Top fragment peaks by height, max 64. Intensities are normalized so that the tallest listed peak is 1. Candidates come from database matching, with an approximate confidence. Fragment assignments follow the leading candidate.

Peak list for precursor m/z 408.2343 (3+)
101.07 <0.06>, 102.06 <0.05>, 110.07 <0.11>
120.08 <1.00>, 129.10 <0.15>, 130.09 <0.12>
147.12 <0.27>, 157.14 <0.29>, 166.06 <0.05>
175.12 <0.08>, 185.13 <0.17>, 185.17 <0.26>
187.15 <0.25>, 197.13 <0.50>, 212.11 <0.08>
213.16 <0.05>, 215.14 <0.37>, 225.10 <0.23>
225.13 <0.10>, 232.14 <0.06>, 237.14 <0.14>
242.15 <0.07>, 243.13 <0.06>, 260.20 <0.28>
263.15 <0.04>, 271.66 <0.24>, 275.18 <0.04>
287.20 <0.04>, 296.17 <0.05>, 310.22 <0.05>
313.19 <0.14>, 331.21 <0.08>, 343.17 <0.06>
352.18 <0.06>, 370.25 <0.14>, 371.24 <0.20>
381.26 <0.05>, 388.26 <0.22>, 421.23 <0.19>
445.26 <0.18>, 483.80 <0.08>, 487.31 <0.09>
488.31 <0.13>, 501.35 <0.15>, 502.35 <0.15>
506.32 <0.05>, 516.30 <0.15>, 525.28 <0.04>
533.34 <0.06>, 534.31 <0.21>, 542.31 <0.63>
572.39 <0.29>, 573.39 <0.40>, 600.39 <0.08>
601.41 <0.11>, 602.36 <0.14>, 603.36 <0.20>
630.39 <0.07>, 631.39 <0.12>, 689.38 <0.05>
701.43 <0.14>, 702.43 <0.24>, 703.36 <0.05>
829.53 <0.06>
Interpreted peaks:
120.08 imm. F
542.31 y5
271.66 y5 2+
225.10 b2
534.31 b5
421.23 b4
445.26 y4
516.30 b5-H2O
110.07 imm. H
175.12 y1
331.21 y3
232.14 y2
506.32 a5
310.22 int. PVL
689.38 y6
263.15 y5-NH3 2+
525.28 y5-NH3
Match: HSPVLFPNVGR, confident, 99%
Calculated mass: 1221.6618 Da; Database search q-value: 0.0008; Observed mass: 1221.681 Da

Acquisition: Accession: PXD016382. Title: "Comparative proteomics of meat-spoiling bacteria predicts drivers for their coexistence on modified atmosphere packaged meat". The sample: material: bacterial cells; medium: meat simulation medium; time: exponential growth phase. Proteins were proteolysed with trypsin. The instrument was Q Exactive HF-X, and the fragmentation method was HCD.